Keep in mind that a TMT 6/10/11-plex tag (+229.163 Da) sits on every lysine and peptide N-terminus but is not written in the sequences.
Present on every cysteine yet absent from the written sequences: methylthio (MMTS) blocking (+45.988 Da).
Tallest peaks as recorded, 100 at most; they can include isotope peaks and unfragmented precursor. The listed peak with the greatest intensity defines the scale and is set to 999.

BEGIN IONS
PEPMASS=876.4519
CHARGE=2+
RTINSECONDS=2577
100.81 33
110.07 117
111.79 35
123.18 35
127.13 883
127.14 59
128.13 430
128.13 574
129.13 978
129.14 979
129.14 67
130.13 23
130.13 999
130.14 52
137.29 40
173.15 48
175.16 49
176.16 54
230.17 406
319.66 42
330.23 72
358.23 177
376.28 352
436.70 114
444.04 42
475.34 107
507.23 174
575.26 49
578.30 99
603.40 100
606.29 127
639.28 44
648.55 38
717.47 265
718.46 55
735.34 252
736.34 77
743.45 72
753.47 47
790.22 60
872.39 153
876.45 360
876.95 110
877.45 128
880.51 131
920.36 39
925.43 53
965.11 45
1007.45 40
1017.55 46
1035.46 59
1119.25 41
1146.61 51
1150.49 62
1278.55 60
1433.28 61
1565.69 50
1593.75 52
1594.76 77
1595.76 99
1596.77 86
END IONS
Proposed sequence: QCVEHYNQVK
How sure: 0.99
Modifications: only the fixed ones
Chemical formula: C70[13C]8H124N18[15N]2O21S2
Calculated mass: 1750.8900 Da
Explained intensity: 83%
Protein match: NADH dehydrogenase [ubiquinone] 1 alpha subcomplex subunit 10, mitochondrial (NDUFA10, A0A5F9D9G8)
Protein positions: 182-191
Precursor neutral mass: 1750.889 Da
Order not shown by the fragments: none
Interpreted peaks: immonium H at 110.07, reporter at 127.13, reporter at 127.14, reporter at 128.13, reporter at 128.13, reporter at 129.13, reporter at 129.14, reporter at 129.14, reporter at 130.13, reporter at 130.13, reporter at 130.14, whole tag at 230.17, a1 at 330.23, b1 at 358.23, y1 at 376.28, b5++ at 436.70, y2 at 475.34, b2 at 507.23, b7++ at 575.26, a3 at 578.30, y3 at 603.40, b3 at 606.29, b8++ at 639.28, b4 at 735.34, b4 M+1 at 736.34, b5 at 872.39, parent++ at 876.45, parent++ M+1 at 876.95, parent++ M+2 at 877.45, y5 at 880.51, b6 at 1035.46, y7 at 1146.61

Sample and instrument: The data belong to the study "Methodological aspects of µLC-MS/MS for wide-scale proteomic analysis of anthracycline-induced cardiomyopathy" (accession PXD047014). Organism(s): Oryctolagus cuniculus. Proteins were proteolysed with trypsin. The instrument in this experiment was Q Exactive; ions were fragmented by HCD.